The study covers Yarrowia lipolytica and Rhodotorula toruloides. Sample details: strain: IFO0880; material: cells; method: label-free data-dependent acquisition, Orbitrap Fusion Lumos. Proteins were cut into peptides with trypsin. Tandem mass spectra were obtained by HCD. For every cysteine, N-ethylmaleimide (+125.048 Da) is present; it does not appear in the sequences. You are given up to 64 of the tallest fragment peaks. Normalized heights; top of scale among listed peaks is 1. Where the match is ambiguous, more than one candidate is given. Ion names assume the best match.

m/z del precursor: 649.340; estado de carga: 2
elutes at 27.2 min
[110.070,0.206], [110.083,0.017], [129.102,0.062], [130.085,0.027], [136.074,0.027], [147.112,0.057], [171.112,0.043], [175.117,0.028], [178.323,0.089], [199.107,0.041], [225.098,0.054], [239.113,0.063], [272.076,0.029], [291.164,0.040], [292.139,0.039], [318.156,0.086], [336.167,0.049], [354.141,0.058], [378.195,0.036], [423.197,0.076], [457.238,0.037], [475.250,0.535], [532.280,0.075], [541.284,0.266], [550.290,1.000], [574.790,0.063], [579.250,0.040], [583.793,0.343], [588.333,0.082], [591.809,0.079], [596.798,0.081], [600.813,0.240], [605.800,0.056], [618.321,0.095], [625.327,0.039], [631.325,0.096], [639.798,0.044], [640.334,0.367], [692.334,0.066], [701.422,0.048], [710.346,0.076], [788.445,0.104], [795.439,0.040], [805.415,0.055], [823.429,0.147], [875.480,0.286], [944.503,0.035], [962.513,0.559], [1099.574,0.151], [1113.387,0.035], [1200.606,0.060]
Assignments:
147.11: y_1
291.16: y_3
378.20: y_4
475.25: y_5
588.33: y_6
701.42: y_7
788.45: y_8
875.48: y_9
962.51: y_10
1099.57: y_11
550.29: y_11²⁺
1200.61: y_12
600.81: y_12²⁺
199.11: b_2
336.17: b_3
423.20: b_4
710.35: b_7
823.43: b_8
129.10: y_1-H2O
130.09: y_1-NH3
457.24: y_5-H2O
944.50: y_10-H2O
541.28: y_11-H2O²⁺
591.81: y_12-H2O²⁺
318.16: b_3-H2O
579.25: b_6-H2O
692.33: b_7-H2O
805.42: b_8-H2O
171.11: a_2
795.44: a_8
640.33: p-H2O²⁺
225.10: internal HS
239.11: internal TH
110.07: H immonium
Putative peptide: PTHSSSLLPSGSK (confidence 99%)
Modified residues: none | Theoretical neutral mass: 1296.6674 Da | Matched intensity: 81% | Cleavages seen: 11 of 12 | Neutral mass: 1296.665 Da | Residues the ladder does not order: G11-S12